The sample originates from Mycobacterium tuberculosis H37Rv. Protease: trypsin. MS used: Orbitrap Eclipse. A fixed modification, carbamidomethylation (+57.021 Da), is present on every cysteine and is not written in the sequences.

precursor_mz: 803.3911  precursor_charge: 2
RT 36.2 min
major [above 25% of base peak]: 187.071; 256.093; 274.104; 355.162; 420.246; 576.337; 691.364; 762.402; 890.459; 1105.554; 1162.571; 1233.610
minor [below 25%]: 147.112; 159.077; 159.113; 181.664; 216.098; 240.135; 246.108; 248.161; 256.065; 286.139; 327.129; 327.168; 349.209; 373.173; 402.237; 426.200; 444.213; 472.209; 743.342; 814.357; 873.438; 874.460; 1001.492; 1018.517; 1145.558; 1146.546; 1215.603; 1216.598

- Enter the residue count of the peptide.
  The peptide is 17 residues long.

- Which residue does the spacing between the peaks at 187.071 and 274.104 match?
  The two peaks differ by 87.033; this matches serine (S), residue mass 87.032.

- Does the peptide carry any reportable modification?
  No, none.

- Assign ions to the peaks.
  147.112 y1, 248.161 y2, 349.209 y3, 420.246 y4, 576.337 y6, 691.364 y7, 762.402 y8, 890.459 y9, 1018.517 y10, 1105.554 y11, 1162.571 y12, 1233.610 y13, 187.071 b2, 274.104 b3, 373.173 b4, 444.213 b5, 402.237 y4-H2O, 873.438 y9-NH3, 1001.492 y10-NH3, 1215.603 y13-H2O, 256.093 b3-H2O, 355.162 b4-H2O, 426.200 b5-H2O, 159.077 a2, 246.108 a3, 216.098 int(SQ), 1216.598 y13-H2O 13C

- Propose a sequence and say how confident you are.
  DASVAGSQQADGVATTK
Probability: 0.99

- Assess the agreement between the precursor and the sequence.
  By calculation the m/z is 803.3894, which means an error of +2.1 ppm.

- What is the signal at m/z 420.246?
  The peak at m/z 420.246 is y4: the last 4 residues (ATTK), charge 1+.

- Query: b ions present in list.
  b2, b3, b4 and b5.